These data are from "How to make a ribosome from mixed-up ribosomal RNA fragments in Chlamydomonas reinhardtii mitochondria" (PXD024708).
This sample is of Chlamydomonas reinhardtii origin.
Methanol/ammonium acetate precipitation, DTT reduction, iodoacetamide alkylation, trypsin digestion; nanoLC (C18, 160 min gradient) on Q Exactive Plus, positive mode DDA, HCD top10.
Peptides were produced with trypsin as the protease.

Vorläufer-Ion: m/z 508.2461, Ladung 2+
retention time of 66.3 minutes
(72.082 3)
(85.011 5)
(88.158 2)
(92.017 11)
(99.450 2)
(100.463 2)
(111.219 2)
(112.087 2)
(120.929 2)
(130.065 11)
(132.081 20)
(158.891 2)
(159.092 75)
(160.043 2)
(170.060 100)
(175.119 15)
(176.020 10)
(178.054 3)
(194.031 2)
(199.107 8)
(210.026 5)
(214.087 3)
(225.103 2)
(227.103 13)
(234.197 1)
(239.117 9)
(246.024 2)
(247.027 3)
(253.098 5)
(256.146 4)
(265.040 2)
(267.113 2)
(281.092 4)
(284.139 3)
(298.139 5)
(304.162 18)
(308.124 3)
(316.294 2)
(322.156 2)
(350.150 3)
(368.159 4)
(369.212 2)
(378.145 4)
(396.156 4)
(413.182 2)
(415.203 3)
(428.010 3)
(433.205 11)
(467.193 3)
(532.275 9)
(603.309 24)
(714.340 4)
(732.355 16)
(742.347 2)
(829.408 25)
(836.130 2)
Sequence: WPEAVEER
Assignment confidence: 99%
Runners-up: none
Modified residues: none
Monoisotopic mass: 1014.4771 Da
Intensity explained: 50%
Cleavages seen: 7 of 7
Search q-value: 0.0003
Precursor neutral mass: 1014.478 Da
Stretches of unproven order: none
Labelled peaks: 72.082: V immonium; 112.087: R-NH3 immonium; 159.092: W immonium; 175.119: y1; 199.107: internal-PE-CO; 227.103: internal-PE; 256.146: a2; 284.139: b2; 298.139: internal-PEA; 304.162: y2; 413.182: b3; 415.203: y7²⁺; 433.205: y3; 532.275: y4; 603.309: y5; 714.340: y6-H2O; 732.355: y6; 829.408: y7